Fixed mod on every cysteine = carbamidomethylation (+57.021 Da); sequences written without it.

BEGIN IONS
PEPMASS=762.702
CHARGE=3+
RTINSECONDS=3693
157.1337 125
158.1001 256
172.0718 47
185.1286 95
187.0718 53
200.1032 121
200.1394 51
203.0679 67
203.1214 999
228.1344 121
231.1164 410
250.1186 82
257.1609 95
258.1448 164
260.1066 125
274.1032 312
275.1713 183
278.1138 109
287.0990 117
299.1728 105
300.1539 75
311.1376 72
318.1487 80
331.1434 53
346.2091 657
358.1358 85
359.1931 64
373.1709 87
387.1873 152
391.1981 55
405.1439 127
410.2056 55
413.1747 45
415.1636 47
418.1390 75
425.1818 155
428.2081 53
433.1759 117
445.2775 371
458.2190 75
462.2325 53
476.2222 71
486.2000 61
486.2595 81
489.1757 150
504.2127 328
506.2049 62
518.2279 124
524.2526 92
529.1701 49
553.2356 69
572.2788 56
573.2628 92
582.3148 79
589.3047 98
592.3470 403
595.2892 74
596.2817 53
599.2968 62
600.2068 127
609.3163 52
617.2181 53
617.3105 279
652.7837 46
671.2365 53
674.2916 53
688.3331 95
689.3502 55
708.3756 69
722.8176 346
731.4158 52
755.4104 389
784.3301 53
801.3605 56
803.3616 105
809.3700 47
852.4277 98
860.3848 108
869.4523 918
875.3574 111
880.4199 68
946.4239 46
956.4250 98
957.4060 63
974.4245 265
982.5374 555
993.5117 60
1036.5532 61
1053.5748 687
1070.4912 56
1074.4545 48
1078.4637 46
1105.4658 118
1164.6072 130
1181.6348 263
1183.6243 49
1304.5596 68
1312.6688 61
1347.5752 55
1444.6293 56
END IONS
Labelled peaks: 157.1337: int AI-CO; 172.0718: int GN; 185.1286: int AI; 187.0718: int DA; 200.1032: int QA; 200.1394: int IN-CO; 203.0679: int SD; 203.1214: a2; 228.1344: int IN; 231.1164: b2; 250.1186: int NY-CO; 257.1609: y2-H2O; 258.1448: y2-NH3; 260.1066: int MQ; 274.1032: int SDA; 275.1713: y2; 278.1138: int NY; 287.0990: int DGN; 299.1728: int AIN; 300.1539: int DAI; 311.1376: int YF; 318.1487: b3; 331.1434: int MQA; 346.2091: y3; 358.1358: int ADGN; 373.1709: int VSDA; 387.1873: int SDAI; 391.1981: int INY; 410.2056: int YFV; 415.1636: b4-H2O; 418.1390: int DGNM; 425.1818: int NYF; 433.1759: b4; 445.2775: y4; 462.2325: int AINY; 476.2222: a5; 486.2000: b5-H2O; 504.2127: b5; 524.2526: int NYFV; 592.3470: y5; 688.3331: b7; 755.4104: y6; 803.3616: b8; 852.4277: y7-NH3; 860.3848: b9; 869.4523: y7; 946.4239: a10; 957.4060: b10-NH3; 974.4245: b10; 982.5374: y8; 1036.5532: y9-NH3; 1053.5748: y9; 1105.4658: b11; 1164.6072: y10-NH3; 1181.6348: y10; 1304.5596: b13; 1312.6688: y11
Potential peptides: {"MVSDAIADGNMQAINYFVAQK": "high"}
Chemical formula: C99H156N26O32S2
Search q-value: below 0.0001
Source protein: Protein QmcA (GPY51_11310, A0A6L9JKT9)
Position in protein: 242-262
Taxon: Photorhabdus laumondii
Order not fixed by the main ion series: M1-V2, I6-A7, Q20-K21

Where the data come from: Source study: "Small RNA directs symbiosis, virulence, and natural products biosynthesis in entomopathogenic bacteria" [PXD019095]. The sample was sourced from Photorhabdus laumondii. The digesting enzyme was trypsin. Measured on Q Exactive.